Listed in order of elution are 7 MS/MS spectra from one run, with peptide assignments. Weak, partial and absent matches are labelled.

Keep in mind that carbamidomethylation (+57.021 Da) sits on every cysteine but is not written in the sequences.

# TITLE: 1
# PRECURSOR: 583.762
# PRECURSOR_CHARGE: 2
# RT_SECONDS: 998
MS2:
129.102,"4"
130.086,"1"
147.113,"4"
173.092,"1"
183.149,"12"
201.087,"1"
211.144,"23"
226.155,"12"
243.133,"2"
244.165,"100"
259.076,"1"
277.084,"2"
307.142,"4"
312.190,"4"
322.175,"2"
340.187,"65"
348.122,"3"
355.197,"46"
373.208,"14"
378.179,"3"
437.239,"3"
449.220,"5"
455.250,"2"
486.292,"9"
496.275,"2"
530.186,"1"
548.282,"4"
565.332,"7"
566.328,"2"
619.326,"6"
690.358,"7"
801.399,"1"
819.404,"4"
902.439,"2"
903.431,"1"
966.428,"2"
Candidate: AEM[Oxidation]EAAVAACK
Conf.: very likely
Identified fragments:
y1-H2O	129.102
y1-NH3	130.086
y1	147.113
a2	173.092
b2	201.087
y2	307.142
b3	348.122
y3	378.179
y4	449.220
b5-H2O	530.186
y5	548.282
y6	619.326
y7	690.358
y8-H2O	801.399
y8	819.404
y9-CH4SO	902.439
y9	966.428

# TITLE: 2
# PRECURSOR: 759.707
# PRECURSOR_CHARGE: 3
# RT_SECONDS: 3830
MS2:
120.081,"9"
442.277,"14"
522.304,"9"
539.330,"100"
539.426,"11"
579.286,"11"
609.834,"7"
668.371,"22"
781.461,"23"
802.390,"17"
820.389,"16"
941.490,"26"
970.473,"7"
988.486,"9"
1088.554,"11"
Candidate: SPLHSGPGSPAGGSFCLEPPGLR
Conf.: very likely
Identified fragments:
immonium F	120.081
y4	442.277
y5-NH3	522.304
y5	539.330
b6	579.286
y6	668.371
y7	781.461
b9-H2O	802.390
b9	820.389
y8	941.490
b11-H2O	970.473
b11	988.486
y9	1088.554

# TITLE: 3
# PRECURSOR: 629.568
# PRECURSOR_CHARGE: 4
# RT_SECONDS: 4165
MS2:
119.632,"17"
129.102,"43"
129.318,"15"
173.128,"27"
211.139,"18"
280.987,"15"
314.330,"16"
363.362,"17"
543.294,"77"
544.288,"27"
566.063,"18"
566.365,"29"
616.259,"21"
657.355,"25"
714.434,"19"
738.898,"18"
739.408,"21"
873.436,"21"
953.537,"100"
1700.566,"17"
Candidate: SDVENADESSSSILKPLISPAAER
Conf.: toss-up
Identified fragments:
y5	543.294
b6	616.259
y9	953.537

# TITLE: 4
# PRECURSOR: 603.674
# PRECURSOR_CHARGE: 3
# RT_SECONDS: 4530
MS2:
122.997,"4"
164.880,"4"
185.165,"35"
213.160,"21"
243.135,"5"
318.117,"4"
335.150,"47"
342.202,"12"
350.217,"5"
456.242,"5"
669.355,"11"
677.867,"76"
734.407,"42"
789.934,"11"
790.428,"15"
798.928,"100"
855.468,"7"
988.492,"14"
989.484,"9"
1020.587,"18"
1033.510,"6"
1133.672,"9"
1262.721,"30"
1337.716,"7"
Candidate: VIELPLRPQLSLDCR
Conf.: very likely
Identified fragments:
a2	185.165
b2	213.160
IE internal	243.135
y2	335.150
b3	342.202
y11-NH3 2+	669.355
y11 2+	677.867
y12 2+	734.407
y13-H2O 2+	789.934
y13 2+	798.928
y14 2+	855.468
y8	988.492

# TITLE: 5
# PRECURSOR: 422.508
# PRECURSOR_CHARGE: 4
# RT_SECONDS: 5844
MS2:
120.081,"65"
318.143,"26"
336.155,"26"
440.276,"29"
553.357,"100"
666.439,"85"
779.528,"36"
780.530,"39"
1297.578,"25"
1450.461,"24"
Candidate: STFLAQFLLILHRK
Conf.: very likely
Identified fragments:
immonium F	120.081
b3-H2O	318.143
b3	336.155
y3	440.276
y4	553.357
y5	666.439
y6	779.528

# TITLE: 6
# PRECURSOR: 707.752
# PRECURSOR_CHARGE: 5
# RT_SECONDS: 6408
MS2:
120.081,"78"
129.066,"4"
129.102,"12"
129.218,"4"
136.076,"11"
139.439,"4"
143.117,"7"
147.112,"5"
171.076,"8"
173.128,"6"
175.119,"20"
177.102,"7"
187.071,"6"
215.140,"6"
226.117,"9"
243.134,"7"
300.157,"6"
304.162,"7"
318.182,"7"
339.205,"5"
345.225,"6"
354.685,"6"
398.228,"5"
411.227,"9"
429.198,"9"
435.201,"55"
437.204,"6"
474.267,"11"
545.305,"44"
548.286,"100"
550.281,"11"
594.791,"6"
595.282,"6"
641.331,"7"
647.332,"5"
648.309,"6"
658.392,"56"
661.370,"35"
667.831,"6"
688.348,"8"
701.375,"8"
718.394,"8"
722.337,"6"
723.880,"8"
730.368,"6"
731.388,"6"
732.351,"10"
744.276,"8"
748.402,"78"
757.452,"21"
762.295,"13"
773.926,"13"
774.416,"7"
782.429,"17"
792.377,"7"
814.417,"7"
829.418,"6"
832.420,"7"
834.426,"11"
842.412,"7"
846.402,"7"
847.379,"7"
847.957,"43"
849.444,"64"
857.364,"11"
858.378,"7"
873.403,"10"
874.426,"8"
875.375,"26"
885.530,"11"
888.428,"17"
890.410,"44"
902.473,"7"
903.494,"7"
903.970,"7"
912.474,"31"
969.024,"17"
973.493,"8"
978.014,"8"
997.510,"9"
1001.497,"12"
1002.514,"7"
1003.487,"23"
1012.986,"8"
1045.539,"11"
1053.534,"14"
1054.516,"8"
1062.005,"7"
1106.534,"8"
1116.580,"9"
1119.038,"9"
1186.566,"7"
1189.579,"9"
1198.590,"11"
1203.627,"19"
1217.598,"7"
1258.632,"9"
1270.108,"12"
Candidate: KLSDQCTGLQGFLVFHSFGGGTGSGFTSLLMER
Conf.: very likely
Identified fragments:
immonium F	120.081
y1	175.119
y2	304.162
GFL internal	318.182
y3	435.201
y4	548.286
b11 2+	594.791
y5	661.370
y6	748.402
y7-NH3	832.420
y7	849.444
b8	890.410
b9	1003.487
y9	1053.534
b21 2+	1119.038
b23-NH3 2+	1189.579
b25 2+	1270.108

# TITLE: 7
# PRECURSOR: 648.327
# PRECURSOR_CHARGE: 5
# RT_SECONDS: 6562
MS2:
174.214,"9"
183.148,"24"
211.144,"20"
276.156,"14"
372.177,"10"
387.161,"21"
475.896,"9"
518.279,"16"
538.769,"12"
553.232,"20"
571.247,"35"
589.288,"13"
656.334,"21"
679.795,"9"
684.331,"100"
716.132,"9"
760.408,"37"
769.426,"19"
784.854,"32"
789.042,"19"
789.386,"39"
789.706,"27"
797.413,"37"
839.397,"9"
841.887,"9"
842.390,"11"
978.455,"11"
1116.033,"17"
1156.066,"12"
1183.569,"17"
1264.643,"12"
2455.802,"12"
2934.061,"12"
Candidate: RDDPSIIPILYDHEHATFEDILEEIEK
Conf.: very likely
Identified fragments:
IP-CO internal	183.148
IP internal	211.144
y2	276.156
LEE internal	372.177
b3	387.161
y4	518.279
b5-H2O	553.232
b5	571.247
a6	656.334
b6	684.331
y6	760.408
b20 3+	789.042
b7	797.413
y18 2+	1116.033
y10	1264.643

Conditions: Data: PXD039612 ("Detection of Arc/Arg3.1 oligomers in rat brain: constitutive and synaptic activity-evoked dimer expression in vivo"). Source organism: Rattus norvegicus. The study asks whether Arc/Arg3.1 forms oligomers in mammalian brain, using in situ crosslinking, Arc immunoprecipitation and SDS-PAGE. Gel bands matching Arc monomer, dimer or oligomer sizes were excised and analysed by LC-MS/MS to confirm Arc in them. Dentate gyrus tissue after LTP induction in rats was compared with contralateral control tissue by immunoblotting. The enzyme used for digestion was trypsin. The instrument in this experiment was Orbitrap Exploris 480; ions were fragmented by HCD.